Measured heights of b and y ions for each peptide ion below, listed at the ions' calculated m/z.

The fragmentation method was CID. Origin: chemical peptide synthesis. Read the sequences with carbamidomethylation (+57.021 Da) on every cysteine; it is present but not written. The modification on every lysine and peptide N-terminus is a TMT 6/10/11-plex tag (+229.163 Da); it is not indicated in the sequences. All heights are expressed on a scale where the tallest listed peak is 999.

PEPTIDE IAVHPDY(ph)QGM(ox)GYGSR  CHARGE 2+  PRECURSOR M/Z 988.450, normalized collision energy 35
mass:319.172, I:30, assignment:y3+
mass:343.254, I:270, assignment:b1+
mass:414.291, I:589, assignment:b2+
mass:482.236, I:20, assignment:y4+
mass:513.360, I:979, assignment:b3+
mass:539.257, I:90, assignment:y5+
mass:557.705, I:20, assignment:y9++
mass:615.218, I:20, assignment:y10++
mass:645.808, I:20, assignment:b9++
mass:650.419, I:999, assignment:b4+
mass:663.745, I:10, assignment:y11++
mass:686.293, I:60, assignment:y6+
mass:719.325, I:30, assignment:b10++
mass:732.274, I:60, assignment:y12++
mass:743.314, I:80, assignment:y7+
mass:747.471, I:40, assignment:b5+
mass:817.327, I:280, assignment:y14++
mass:829.368, I:50, assignment:b12++
mass:862.498, I:859, assignment:b6+
mass:871.373, I:50, assignment:y8+
mass:901.395, I:80, assignment:b14++
mass:1105.528, I:50, assignment:b7+
mass:1114.402, I:500, assignment:y9+
mass:1229.429, I:150, assignment:y10+
mass:1233.587, I:50, assignment:b8+
mass:1290.608, I:30, assignment:b9+
mass:1326.482, I:689, assignment:y11+
mass:1437.644, I:40, assignment:b10+
mass:1463.541, I:360, assignment:y12+
mass:1494.665, I:20, assignment:b11+
mass:1562.609, I:80, assignment:y13+
mass:1633.646, I:110, assignment:y14+
mass:1657.728, I:30, assignment:b12+
mass:1714.750, I:10, assignment:b13+
mass:1801.782, I:20, assignment:b14+

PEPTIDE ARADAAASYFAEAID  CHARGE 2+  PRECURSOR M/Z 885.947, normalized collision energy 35
mass:472.262, I:10, assignment:b8++
mass:553.793, I:50, assignment:b9++
mass:627.327, I:130, assignment:b10++
mass:643.372, I:80, assignment:b4+
mass:662.846, I:180, assignment:b11++
mass:714.410, I:20, assignment:b5+
mass:727.367, I:450, assignment:b12++
mass:762.886, I:999, assignment:b13++
mass:785.447, I:20, assignment:b6+
mass:819.428, I:210, assignment:b14++
mass:828.377, I:60, assignment:y7+
mass:856.484, I:40, assignment:b7+
mass:943.516, I:20, assignment:b8+
mass:1106.579, I:50, assignment:b9+
mass:1253.648, I:40, assignment:b10+
mass:1324.685, I:30, assignment:b11+
mass:1453.727, I:20, assignment:b12+
mass:1524.764, I:30, assignment:b13+

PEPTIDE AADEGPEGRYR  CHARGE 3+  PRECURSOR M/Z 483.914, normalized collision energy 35
mass:175.119, I:40, assignment:y1+
mass:276.156, I:220, assignment:y4++
mass:301.207, I:60, assignment:b1+
mass:338.182, I:40, assignment:y2+
mass:340.677, I:10, assignment:y5++
mass:372.244, I:130, assignment:b2+
mass:389.204, I:90, assignment:y6++
mass:417.714, I:999, assignment:y7++
mass:487.271, I:160, assignment:b3+
mass:539.749, I:20, assignment:y9++
mass:551.305, I:40, assignment:y4+
mass:556.780, I:60, assignment:b9++
mass:575.268, I:20, assignment:y10++
mass:616.314, I:310, assignment:b4+
mass:638.312, I:80, assignment:b10++
mass:673.335, I:80, assignment:b5+
mass:899.431, I:40, assignment:b7+

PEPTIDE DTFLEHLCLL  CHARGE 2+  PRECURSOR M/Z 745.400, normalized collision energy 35
mass:345.197, I:30, assignment:b1+
mass:405.217, I:40, assignment:y3+
mass:486.753, I:529, assignment:b6++
mass:518.301, I:10, assignment:y4+
mass:543.295, I:250, assignment:b7++
mass:593.313, I:40, assignment:b3+
mass:623.310, I:999, assignment:b8++
mass:655.360, I:70, assignment:y5+
mass:679.852, I:539, assignment:b9++
mass:706.397, I:80, assignment:b4+
mass:784.402, I:20, assignment:y6+
mass:835.440, I:320, assignment:b5+
mass:972.499, I:190, assignment:b6+
mass:1085.583, I:160, assignment:b7+
mass:1145.602, I:20, assignment:y9+

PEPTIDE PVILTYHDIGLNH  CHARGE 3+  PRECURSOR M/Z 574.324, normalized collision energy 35
mass:270.120, I:118, assignment:y2+
mass:327.223, I:118, assignment:b1+
mass:403.201, I:823, assignment:y7++
mass:426.291, I:176, assignment:b2+
mass:440.225, I:294, assignment:y4+
mass:484.733, I:294, assignment:y8++
mass:527.318, I:470, assignment:b7++
mass:535.257, I:294, assignment:y9++
mass:539.375, I:411, assignment:b3+
mass:553.309, I:999, assignment:y5+
mass:584.832, I:881, assignment:b8++
mass:641.374, I:823, assignment:b9++
mass:652.460, I:646, assignment:b4+
mass:668.336, I:646, assignment:y6+
mass:669.885, I:881, assignment:b10++
mass:697.875, I:411, assignment:y12++
mass:726.427, I:529, assignment:b11++
mass:753.507, I:529, assignment:b5+
mass:783.448, I:470, assignment:b12++
mass:805.395, I:411, assignment:y7+
mass:916.570, I:294, assignment:b6+
mass:968.458, I:118, assignment:y8+

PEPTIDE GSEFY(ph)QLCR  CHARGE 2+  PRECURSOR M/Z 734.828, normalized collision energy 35
mass:287.192, I:320, assignment:b1+
mass:288.650, I:50, assignment:y4++
mass:335.150, I:470, assignment:y2+
mass:374.224, I:340, assignment:b2+
mass:448.234, I:280, assignment:y3+
mass:503.266, I:999, assignment:b3+
mass:548.220, I:30, assignment:y7++
mass:576.292, I:220, assignment:y4+
mass:591.736, I:70, assignment:y8++
mass:650.335, I:749, assignment:b4+
mass:819.322, I:260, assignment:y5+
mass:893.364, I:390, assignment:b5+
mass:966.390, I:879, assignment:y6+
mass:1021.423, I:869, assignment:b6+
mass:1095.433, I:80, assignment:y7+
mass:1134.507, I:969, assignment:b7+
mass:1182.465, I:270, assignment:y8+
mass:1294.538, I:669, assignment:b8+

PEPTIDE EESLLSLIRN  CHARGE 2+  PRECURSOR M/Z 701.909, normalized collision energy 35
mass:289.162, I:38, assignment:y2+
mass:358.227, I:38, assignment:y6++
mass:359.213, I:207, assignment:b1+
mass:402.246, I:75, assignment:y3+
mass:414.769, I:19, assignment:y7++
mass:458.285, I:151, assignment:y8++
mass:488.255, I:264, assignment:b2+
mass:515.330, I:38, assignment:y4+
mass:522.806, I:38, assignment:y9++
mass:575.287, I:151, assignment:b3+
mass:602.362, I:226, assignment:y5+
mass:635.882, I:999, assignment:b9++
mass:715.446, I:151, assignment:y6+
mass:801.456, I:283, assignment:b5+
mass:828.530, I:75, assignment:y7+
mass:888.488, I:226, assignment:b6+
mass:915.562, I:320, assignment:y8+
mass:1001.572, I:151, assignment:b7+
mass:1044.605, I:207, assignment:y9+
mass:1114.656, I:151, assignment:b8+

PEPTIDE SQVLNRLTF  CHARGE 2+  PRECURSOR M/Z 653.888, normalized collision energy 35
mass:267.134, I:90, assignment:y2+
mass:317.202, I:150, assignment:b1+
mass:380.218, I:10, assignment:y3+
mass:445.261, I:350, assignment:b2+
mass:464.282, I:999, assignment:b6++
mass:520.824, I:250, assignment:b7++
mass:536.319, I:90, assignment:y4+
mass:544.329, I:659, assignment:b3+
mass:571.348, I:939, assignment:b8++
mass:657.413, I:240, assignment:b4+
mass:763.446, I:280, assignment:y6+
mass:771.456, I:260, assignment:b5+
mass:862.515, I:250, assignment:y7+
mass:927.557, I:20, assignment:b6+
mass:990.573, I:260, assignment:y8+
mass:1040.641, I:30, assignment:b7+
mass:1141.689, I:20, assignment:b8+

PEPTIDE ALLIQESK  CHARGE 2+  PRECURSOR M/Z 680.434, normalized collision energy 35
mass:301.207, I:300, assignment:b1+
mass:360.708, I:10, assignment:y4++
mass:376.276, I:589, assignment:y1+
mass:414.291, I:500, assignment:b2+
mass:417.250, I:30, assignment:y5++
mass:463.308, I:999, assignment:y2+
mass:473.792, I:180, assignment:y6++
mass:527.375, I:809, assignment:b3+
mass:530.334, I:20, assignment:y7++
mass:592.350, I:509, assignment:y3+
mass:640.460, I:649, assignment:b4+
mass:720.409, I:659, assignment:y4+
mass:768.518, I:360, assignment:b5+
mass:833.493, I:739, assignment:y5+
mass:897.561, I:490, assignment:b6+
mass:946.577, I:430, assignment:y6+
mass:984.593, I:400, assignment:b7+
mass:1059.661, I:330, assignment:y7+